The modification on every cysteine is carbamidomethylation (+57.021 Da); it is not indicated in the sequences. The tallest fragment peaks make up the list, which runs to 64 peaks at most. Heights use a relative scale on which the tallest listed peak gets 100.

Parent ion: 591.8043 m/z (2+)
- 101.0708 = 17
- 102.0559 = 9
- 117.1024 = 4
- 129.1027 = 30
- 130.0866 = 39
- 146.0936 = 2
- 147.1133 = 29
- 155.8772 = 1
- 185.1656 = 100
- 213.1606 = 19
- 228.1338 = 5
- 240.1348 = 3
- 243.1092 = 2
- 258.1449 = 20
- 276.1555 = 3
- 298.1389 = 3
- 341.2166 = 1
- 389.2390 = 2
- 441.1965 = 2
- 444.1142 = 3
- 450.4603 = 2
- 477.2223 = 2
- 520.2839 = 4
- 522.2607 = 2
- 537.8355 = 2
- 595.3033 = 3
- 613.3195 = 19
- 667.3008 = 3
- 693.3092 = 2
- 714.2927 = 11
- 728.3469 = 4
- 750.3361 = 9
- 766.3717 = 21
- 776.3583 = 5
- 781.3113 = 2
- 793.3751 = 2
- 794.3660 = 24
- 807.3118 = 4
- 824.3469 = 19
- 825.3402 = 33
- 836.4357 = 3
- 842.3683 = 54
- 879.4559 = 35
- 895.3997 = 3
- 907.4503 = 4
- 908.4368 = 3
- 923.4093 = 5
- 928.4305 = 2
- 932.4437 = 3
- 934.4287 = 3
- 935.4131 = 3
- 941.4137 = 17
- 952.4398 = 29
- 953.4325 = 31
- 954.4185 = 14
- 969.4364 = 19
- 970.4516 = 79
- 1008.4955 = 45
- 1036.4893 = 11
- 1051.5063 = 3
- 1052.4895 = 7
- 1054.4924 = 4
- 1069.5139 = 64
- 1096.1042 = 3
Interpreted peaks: 101.0708 is Imm-Q, 102.0559 is Imm-E, 129.1027 is y_1-H2O, 130.0866 is y_1-NH3, 147.1133 is y_1, 185.1656 is a_2, 213.1606 is b_2, 228.1338 is VQ internal, 243.1092 is QN internal, 258.1449 is y_2-H2O, 276.1555 is y_2, 341.2166 is b_3, 389.2390 is y_3, 477.2223 is y_8-NH3++, 693.3092 is b_6, 728.3469 is y_6, 766.3717 is a_7, 776.3583 is b_7-H2O, 794.3660 is b_7, 879.4559 is a_8, 907.4503 is b_8, 952.4398 is y_8-H2O, 953.4325 is y_8-NH3, 970.4516 is y_8, 1008.4955 is a_9, 1036.4893 is b_9, 1051.5063 is y_9-H2O, 1052.4895 is y_9-NH3, 1069.5139 is y_9
Top candidate: IVQNDTTLEK with a sodium ion in place of a proton (+21.982 Da); the site is not settled, probability 0.90

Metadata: Experimental condition: material: cell pellet. Proteolysis: trypsin. Mass spectrometer used: Q Exactive.